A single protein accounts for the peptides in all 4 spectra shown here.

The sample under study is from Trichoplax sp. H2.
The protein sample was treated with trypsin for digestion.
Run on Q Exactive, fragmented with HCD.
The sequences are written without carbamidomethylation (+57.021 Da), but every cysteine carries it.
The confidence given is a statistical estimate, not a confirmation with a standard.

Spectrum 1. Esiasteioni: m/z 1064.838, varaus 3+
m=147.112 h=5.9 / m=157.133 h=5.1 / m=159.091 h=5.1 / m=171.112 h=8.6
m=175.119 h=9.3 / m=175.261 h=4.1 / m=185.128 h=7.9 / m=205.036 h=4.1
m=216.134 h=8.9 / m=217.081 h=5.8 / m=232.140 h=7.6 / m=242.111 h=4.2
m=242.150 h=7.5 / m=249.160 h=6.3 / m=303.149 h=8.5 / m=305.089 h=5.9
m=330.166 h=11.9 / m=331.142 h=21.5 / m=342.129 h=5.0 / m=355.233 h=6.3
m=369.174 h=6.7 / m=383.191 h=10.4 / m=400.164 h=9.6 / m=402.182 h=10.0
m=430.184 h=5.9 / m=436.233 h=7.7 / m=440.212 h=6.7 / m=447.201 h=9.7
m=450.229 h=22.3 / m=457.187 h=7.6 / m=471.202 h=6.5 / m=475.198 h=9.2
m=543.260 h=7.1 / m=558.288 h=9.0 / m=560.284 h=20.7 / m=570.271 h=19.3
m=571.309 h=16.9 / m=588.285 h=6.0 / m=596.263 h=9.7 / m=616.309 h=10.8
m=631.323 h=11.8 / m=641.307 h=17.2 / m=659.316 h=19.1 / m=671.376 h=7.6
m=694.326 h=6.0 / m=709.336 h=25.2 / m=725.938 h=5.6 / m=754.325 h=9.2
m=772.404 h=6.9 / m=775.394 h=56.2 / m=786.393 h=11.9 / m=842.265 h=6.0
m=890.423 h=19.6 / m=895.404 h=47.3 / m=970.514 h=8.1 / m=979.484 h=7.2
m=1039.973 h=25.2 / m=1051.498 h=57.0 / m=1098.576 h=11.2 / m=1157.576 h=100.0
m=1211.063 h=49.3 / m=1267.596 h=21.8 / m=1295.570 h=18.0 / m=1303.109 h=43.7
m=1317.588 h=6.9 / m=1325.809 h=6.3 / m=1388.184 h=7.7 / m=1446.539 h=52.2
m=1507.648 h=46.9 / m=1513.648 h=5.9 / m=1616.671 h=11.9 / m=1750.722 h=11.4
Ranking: {"LGSCGIAIGGLDSKIDQPDEDGVGELCGFGR": 0.98}
Identified fragments: IA-CO internal at 157.13, b2 at 171.11, y1 at 175.12, IA internal at 185.13, SK internal at 216.13, y2 at 232.14, GIA internal at 242.15, GSC internal at 305.09, CGI internal at 331.14, PDE internal at 342.13, GIAI internal at 355.23, b4-H2O at 400.16, CGIA internal at 402.18, y4 at 436.23, a5 at 447.20, b5-H2O at 457.19, b5 at 475.20, a6 at 560.28, b6-H2O at 570.27, b6 at 588.29, y5 at 596.26, a7 at 631.32, b7-H2O at 641.31, b7 at 659.32, y6 at 709.34, y14++ at 754.33, b8 at 772.40, y8 at 895.40, y19++ at 1039.97, y10 at 1051.50, y23++ at 1211.06, y24++ at 1267.60, y12 at 1295.57, y25++ at 1303.11, y27++ at 1388.18, y14 at 1507.65, y16 at 1750.72

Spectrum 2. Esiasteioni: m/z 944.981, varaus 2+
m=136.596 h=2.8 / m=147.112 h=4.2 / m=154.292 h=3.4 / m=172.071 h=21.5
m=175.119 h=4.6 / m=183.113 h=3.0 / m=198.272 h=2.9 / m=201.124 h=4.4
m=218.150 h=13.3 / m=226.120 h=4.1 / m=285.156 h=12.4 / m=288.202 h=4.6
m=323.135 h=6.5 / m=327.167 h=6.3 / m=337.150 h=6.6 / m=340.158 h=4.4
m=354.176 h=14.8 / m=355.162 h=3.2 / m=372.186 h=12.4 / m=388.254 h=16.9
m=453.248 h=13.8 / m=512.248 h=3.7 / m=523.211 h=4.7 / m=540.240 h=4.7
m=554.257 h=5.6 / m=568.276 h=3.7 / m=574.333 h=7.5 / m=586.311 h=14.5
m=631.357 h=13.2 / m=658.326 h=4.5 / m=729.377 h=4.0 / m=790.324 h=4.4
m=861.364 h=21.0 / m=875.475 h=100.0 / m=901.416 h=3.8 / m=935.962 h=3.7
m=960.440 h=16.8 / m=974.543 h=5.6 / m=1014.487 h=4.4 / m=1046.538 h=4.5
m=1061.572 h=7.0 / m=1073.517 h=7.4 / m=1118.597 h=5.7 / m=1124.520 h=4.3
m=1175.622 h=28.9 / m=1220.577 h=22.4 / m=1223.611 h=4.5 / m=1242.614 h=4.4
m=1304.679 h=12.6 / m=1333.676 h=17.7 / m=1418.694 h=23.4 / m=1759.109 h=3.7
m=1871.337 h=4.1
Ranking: {"GNLSVNEGGSVPFGWGIAK": 0.99}
Identified fragments: y1 at 147.11, b2 at 172.07, y2-NH3 at 201.12, y2 at 218.15, b3 at 285.16, b4-H2O at 354.18, b4-NH3 at 355.16, b4 at 372.19, y4 at 388.25, b5-H2O at 453.25, b6-NH3 at 568.28, y5 at 574.33, y6 at 631.36, y8 at 875.48, y9 at 974.54, b11 at 1014.49, y10 at 1061.57, y11 at 1118.60, y12 at 1175.62, y14 at 1418.69
Looks chimeric with: SGGNQILFLVADNEDAAR, charge 2, m/z 945.48; its peaks: y1 at 175.12, y8 at 861.36, y9 at 960.44, y10 at 1073.52, y12 at 1333.68

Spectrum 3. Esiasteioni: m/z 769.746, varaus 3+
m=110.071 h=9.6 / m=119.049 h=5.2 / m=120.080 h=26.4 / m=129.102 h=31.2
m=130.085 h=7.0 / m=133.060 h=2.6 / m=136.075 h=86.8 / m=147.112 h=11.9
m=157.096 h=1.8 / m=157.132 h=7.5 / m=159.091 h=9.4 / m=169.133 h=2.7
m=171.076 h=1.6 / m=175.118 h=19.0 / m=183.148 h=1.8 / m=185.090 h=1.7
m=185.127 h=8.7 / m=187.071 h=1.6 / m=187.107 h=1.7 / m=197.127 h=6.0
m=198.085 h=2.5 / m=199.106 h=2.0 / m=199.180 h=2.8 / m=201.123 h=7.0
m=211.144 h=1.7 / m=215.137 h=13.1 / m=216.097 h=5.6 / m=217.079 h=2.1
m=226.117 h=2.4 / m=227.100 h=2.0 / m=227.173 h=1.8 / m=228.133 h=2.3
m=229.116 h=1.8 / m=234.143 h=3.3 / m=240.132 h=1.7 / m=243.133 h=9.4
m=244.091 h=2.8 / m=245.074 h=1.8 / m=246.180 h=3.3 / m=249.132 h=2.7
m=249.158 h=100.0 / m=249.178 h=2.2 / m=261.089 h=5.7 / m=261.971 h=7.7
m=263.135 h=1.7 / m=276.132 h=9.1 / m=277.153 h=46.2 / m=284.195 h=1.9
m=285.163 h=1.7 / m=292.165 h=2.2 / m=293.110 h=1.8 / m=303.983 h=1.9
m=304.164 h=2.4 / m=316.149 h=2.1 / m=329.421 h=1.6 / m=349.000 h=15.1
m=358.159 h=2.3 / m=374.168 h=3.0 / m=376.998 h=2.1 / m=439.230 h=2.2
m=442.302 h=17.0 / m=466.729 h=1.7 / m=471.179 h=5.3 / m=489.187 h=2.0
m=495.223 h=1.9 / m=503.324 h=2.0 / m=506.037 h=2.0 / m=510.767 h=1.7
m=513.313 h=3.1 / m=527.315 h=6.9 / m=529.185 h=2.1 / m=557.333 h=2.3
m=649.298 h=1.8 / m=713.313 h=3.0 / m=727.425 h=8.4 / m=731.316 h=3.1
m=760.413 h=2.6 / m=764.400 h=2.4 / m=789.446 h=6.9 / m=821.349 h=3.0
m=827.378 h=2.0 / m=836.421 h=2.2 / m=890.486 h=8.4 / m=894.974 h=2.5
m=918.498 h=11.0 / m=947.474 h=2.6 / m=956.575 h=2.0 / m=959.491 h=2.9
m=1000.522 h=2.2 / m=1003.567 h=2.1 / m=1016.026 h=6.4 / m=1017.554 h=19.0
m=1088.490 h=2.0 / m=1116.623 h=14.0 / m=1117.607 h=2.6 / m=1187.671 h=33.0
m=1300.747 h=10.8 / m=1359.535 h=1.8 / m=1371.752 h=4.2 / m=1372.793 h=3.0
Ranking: {"YILEDSNTAIAVVENTASLKR": 0.99}
Identified fragments: immonium Y at 136.08, AI-CO internal at 157.13, y1 at 175.12, AI internal at 185.13, NT-H2O internal at 198.09, IL-CO internal at 199.18, SL internal at 201.12, LE-CO internal at 215.14, NT internal at 216.10, ED-CO internal at 217.08, IL internal at 227.17, VE internal at 229.12, LE internal at 243.13, EN internal at 244.09, ED internal at 245.07, a2 at 249.16, b2 at 277.15, IAV internal at 284.20, LED internal at 358.16, y4 at 503.32, y5-NH3 at 557.33, y7 at 789.45, y17++ at 894.97, y8 at 918.50, y18++ at 959.49, y9-NH3 at 1000.52, y19++ at 1016.03, y9 at 1017.55, y10 at 1116.62, y11 at 1187.67, y12 at 1300.75

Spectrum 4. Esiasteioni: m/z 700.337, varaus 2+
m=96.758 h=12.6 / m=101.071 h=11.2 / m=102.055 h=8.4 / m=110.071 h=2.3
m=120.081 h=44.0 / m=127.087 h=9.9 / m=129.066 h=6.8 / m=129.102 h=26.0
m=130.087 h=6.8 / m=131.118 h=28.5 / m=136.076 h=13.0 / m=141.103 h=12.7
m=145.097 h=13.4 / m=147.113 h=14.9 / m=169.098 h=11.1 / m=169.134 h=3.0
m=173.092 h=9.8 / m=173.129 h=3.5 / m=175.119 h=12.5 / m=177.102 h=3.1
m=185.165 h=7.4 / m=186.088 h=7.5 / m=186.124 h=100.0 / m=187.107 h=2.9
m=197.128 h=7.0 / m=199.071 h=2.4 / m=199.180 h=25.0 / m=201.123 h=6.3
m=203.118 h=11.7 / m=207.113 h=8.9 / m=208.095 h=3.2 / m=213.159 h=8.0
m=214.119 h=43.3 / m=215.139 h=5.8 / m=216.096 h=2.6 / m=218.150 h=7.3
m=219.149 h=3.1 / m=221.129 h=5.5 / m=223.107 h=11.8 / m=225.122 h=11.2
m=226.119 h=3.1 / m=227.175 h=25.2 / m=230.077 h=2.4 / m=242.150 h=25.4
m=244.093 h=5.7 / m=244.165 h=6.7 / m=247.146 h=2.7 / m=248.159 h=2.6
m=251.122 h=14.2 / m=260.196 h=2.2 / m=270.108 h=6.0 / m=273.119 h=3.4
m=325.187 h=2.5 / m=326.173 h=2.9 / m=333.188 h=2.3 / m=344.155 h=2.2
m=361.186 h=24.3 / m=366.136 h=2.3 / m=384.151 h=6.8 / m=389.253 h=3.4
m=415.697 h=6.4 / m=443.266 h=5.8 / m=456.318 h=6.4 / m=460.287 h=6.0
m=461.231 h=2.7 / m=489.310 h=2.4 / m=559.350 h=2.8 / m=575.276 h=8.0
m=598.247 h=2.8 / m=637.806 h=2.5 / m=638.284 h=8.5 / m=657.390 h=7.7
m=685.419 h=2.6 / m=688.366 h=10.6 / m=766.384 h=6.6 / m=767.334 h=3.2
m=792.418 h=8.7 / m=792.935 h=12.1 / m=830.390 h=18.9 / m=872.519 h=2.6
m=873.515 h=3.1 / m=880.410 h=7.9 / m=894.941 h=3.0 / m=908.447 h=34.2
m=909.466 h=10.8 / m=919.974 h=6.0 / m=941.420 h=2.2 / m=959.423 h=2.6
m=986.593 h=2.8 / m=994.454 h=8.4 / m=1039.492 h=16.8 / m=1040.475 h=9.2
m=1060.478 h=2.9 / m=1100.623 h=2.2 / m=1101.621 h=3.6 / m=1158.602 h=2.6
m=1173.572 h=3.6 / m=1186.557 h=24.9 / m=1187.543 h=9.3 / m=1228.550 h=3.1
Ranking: {"NVFMGYLNNEAK": 0.99}
Identified fragments: immonium E at 102.06, immonium F at 120.08, y1-H2O at 129.10, y1-NH3 at 130.09, immonium Y at 136.08, y1 at 147.11, a2 at 186.12, y2-NH3 at 201.12, b2 at 214.12, y2 at 218.15, a3 at 333.19, b3 at 361.19, y4 at 461.23, y5 at 575.28, y6 at 688.37, y8 at 908.45, y9 at 1039.49, y10 at 1186.56

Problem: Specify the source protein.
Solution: long-chain-fatty-acid--CoA ligase (TRIADDRAFT_49993, B3RRR3, Trichoplax adhaerens).

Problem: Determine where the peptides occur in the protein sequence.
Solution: YILEDSNTAIAVVENTASLKR (70-90), GNLSVNEGGSVPFGWGIAK (283-301), LGSCGIAIGGLDSKIDQPDEDGVGELCGFGR (365-395), NVFMGYLNNEAK (396-407).

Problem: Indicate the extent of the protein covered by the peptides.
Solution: The peptides include 83 of the 594 residues of the protein (14%).